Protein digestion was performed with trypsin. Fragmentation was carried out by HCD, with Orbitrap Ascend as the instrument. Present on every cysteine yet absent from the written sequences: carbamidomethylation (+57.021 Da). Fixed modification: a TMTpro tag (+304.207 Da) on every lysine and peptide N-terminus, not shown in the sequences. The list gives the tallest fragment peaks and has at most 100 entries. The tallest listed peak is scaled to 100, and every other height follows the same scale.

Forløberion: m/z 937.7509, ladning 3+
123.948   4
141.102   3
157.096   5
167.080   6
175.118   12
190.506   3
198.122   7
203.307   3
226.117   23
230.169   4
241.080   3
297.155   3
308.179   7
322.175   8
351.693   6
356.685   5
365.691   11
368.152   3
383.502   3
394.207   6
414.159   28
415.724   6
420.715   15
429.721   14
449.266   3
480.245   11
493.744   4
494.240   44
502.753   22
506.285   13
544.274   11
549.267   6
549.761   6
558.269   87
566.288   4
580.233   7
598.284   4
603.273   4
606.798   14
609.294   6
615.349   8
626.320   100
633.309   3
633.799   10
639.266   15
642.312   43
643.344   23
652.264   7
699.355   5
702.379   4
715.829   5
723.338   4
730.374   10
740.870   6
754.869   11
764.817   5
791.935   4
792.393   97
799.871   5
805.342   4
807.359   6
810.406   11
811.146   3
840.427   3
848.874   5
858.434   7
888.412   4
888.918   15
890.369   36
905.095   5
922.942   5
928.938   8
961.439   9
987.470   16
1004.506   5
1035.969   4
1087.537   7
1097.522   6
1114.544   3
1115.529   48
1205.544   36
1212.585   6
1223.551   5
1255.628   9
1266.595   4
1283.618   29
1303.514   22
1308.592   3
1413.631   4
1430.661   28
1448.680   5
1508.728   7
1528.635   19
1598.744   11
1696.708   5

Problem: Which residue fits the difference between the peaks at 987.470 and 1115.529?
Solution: The gap is 128.059, which matches glutamine (Q), residue mass 128.059.

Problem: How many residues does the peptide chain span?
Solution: Number of residues: 24.

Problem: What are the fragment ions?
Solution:
175.118: y1 +R
626.320: y5
890.369: y7 +PS(ph)
1303.514: y12
652.264: y12++
1528.635: y14 +PQ
764.817: y14++
1696.708: y16 +PA
449.266: b2 +GS
506.285: b3 +G
643.344: b4 +H
322.175: b4++
730.374: b5 +S
365.691: b5++
858.434: b6 +Q
429.721: b6++
987.470: b7 +E
494.240: b7++
1115.529: b8 +Q
558.269: b8++
1212.585: b9 +P
606.798: b9++
1283.618: b10 +A
642.312: b10++
1508.728: b12 +PQ
754.869: b12++
961.439: b17++
609.294: y5-NH3
792.393: y7-H3PO4
1205.544: y12-H3PO4
603.273: y12-H3PO4++
1430.661: y14-H3PO4
715.829: y14-H3PO4++
1598.744: y16-H3PO4
799.871: y16-H3PO4++
1035.969: y20-H3PO4++
356.685: b5-H2O++
840.427: b6-H2O
420.715: b6-H2O++
1097.522: b8-H2O
549.267: b8-H2O++
549.761: b8-NH3++
598.284: b9-NH3++
1266.595: b10-NH3
633.309: b10-H2O++
633.799: b10-NH3++
615.349: a4
702.379: a5
1087.537: a8
1255.628: a10
905.095: parent-H3PO4+++
198.122: int(QP-CO)
226.117: int(QP)
297.155: int(QPA)
394.207: int(QPAP)
414.159: int(PSGGD)

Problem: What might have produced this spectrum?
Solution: GSGHSQEQPAPQPSGGDPS(ph)PPQER - almost certain, 99%

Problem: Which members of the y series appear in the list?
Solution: y1, y5, y7, y12, y14 and y16.